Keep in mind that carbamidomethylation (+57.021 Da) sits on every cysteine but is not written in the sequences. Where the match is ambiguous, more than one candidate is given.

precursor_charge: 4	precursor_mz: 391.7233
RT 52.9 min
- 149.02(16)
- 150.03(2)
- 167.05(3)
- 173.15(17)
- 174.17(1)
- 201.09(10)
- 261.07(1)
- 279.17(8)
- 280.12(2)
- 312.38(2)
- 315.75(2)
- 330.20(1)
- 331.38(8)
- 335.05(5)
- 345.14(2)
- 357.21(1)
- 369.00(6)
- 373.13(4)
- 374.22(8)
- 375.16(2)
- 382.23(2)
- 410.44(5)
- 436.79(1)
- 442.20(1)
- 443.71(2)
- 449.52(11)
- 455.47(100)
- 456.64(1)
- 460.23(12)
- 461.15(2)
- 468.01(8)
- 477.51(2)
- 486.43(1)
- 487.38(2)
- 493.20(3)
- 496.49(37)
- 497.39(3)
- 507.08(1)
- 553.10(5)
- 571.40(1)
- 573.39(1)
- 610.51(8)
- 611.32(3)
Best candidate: SLGSDLGDAIKGFRK (firm)
Mods: none
Elemental formula: C68H114N20O22
Intensity explained: 67%
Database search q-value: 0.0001
Neutral mass: 1562.864 Da
Order not shown by the fragments: S1-L2, G3-S4, A9-K15
Peak labels: y7++ at 410.44, y8++ at 468.01, y9++ at 496.49, y10++ at 553.10, y11++ at 610.51, y13+++ at 455.47, b2 at 201.09, b5 at 460.23, b7++ at 315.75, b8++ at 373.13, a2 at 173.15, b5 13C at 461.15

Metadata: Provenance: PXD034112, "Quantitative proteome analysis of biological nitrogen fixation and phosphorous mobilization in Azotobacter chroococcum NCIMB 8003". Sample details: organism: Azotobacter chroococcum; strain: NCIMB 8003; material: cells. The proteins were cleaved with trypsin. The instrument was Orbitrap Fusion, and the fragmentation method was CID. Low-resolution MS/MS; allow 0.5 m/z on fragment masses.